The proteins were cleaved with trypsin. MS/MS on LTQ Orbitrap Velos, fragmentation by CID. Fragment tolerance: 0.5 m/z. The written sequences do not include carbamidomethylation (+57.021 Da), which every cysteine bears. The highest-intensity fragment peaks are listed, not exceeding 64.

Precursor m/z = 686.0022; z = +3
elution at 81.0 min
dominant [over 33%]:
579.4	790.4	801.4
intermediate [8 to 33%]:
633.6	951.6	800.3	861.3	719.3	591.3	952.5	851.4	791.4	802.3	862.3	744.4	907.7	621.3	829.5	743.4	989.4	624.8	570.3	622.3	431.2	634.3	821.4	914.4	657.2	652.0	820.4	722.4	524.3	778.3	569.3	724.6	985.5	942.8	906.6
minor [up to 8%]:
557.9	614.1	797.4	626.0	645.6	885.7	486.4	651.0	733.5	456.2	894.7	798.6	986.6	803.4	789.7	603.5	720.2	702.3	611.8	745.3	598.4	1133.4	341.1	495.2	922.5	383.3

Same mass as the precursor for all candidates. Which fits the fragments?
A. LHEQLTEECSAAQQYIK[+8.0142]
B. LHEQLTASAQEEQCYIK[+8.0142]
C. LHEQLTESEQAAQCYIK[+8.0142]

Best fit: C
b and y ions that find a matching peak: 10 for A, 8 for B and 16 for C.

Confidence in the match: secure, 99%
Marked peaks: y6 = 790.4; b11^2 = 633.6; b16^2 = 951.6; y7 = 861.3; y5 = 719.3; y4 = 591.3; b7 = 851.4; y6 13C = 791.4; y7 13C = 862.3; b5 = 621.3; y8 = 989.4; b11-H2O^2 = 624.8; y3 or y7^2 = 431.2; b6 = 722.4; b13^2 = 733.5; y5 13C = 720.2; y5-NH3 = 702.3; b10^2 = 598.4; y8^2 = 495.2